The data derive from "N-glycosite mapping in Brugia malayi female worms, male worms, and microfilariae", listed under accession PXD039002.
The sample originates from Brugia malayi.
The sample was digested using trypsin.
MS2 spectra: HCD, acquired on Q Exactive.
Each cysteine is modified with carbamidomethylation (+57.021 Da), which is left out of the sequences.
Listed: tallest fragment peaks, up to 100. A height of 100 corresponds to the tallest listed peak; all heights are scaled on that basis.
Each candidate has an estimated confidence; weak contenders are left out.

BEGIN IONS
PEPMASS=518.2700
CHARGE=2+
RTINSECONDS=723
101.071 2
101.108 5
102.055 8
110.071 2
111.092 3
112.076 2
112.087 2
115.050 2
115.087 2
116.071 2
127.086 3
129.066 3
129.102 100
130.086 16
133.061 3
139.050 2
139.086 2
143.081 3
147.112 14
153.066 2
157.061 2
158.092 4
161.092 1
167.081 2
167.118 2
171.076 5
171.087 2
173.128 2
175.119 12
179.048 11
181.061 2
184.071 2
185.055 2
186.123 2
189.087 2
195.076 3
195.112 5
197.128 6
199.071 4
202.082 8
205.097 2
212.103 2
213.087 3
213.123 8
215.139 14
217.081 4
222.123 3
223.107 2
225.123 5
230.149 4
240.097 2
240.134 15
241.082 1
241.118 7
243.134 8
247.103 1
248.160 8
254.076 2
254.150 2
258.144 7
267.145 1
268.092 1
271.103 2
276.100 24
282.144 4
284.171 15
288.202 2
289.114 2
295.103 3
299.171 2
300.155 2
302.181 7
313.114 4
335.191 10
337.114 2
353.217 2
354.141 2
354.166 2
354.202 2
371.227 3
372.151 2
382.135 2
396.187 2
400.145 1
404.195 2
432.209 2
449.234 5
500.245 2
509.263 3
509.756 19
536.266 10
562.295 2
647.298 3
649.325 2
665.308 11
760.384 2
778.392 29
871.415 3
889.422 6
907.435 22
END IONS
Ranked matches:
1. KELESNSTK [99%]
Modified residues: none
Formula: C42H74N12O18
Calculated monoisotopic mass: 1034.5244 Da
Precursor mass error: +1.0 ppm
Share of listed intensity explained: 56%
Stretches of unproven order: none
What each peak is: [(101.11, "a1"), (102.06, "immonium E"), (129.10, "y1-H2O"), (130.09, "y1-NH3"), (147.11, "y1"), (225.12, "y4^2"), (230.15, "a2"), (240.13, "b2-H2O"), (241.12, "b2-NH3"), (248.16, "y2"), (258.14, "b2"), (271.10, "int SNS-H2O"), (289.11, "int SNS"), (335.19, "y3"), (353.22, "b3-H2O"), (354.20, "b3-NH3"), (371.23, "b3"), (432.21, "y4-NH3"), (449.23, "y4"), (509.26, "p-H2O^2"), (509.76, "p-NH3^2"), (536.27, "y5"), (647.30, "y6-H2O"), (665.31, "y6"), (760.38, "y7-H2O"), (778.39, "y7"), (871.42, "b8-H2O"), (889.42, "b8"), (907.44, "y8")]